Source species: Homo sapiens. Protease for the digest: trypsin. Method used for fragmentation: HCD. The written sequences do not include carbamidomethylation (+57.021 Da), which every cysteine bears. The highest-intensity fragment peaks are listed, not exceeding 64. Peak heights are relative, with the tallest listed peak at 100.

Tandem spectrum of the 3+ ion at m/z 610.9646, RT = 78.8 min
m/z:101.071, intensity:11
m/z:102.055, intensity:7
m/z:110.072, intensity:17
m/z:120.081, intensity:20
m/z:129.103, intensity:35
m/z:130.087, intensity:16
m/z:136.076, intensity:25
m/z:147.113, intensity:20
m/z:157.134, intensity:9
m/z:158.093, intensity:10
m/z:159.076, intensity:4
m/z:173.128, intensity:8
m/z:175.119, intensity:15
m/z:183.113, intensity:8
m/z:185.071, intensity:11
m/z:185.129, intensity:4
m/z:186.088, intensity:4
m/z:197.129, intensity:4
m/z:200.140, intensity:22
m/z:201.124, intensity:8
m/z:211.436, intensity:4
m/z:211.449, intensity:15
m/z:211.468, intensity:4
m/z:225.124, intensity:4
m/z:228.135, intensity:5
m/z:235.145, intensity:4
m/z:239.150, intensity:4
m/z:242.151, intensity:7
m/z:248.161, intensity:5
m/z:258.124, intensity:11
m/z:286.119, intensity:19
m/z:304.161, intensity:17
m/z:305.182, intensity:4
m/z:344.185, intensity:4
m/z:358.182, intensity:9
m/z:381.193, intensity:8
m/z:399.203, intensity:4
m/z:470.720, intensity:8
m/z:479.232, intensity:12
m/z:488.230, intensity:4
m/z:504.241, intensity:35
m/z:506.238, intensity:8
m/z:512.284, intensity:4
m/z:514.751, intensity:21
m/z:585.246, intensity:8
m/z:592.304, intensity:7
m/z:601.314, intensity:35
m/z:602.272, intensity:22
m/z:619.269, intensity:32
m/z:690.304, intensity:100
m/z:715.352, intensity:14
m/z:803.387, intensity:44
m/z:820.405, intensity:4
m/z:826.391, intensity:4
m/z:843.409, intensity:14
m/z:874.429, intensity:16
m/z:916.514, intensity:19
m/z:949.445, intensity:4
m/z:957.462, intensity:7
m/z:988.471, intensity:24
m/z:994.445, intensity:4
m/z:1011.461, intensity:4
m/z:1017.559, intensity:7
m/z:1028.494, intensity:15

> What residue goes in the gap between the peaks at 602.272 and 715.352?
They sit 113.080 apart, and that matches leucine or isoleucine (L/I) (residue mass 113.084).

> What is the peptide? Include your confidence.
{"KQCANLQNAIADAEQ[Deamidated]R": "confident"}

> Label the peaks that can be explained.
* 690.30 = y6
* 803.39 = y7
* 504.24 = y4
* 619.27 = y5
* 988.47 = y9
* 200.14 = internal-NL-CO
* 602.27 = b5
* 514.75 = b9^2
* 120.08 = b2-H2O^2
* 304.16 = y2
* 874.43 = y8
* 175.12 = y1
* 1028.49 = b9
* 843.41 = b7
* 715.35 = b6
* 479.23 = b8^2
* 101.07 = immonium Q
* 158.09 = y1-NH3
* 157.13 = internal-AI-CO
* 358.18 = b6^2
* 506.24 = b9-NH3^2
* 470.72 = b8-NH3^2
* 585.25 = b5-NH3
* 242.15 = internal-LQ
* 102.06 = immonium E
* 957.46 = b8
* 228.14 = internal-NL
* 186.09 = internal-AN
* 239.15 = b2-H2O
* 488.23 = b4
* 1011.46 = b9-NH3
* 826.39 = b7-NH3
* 185.13 = internal-AI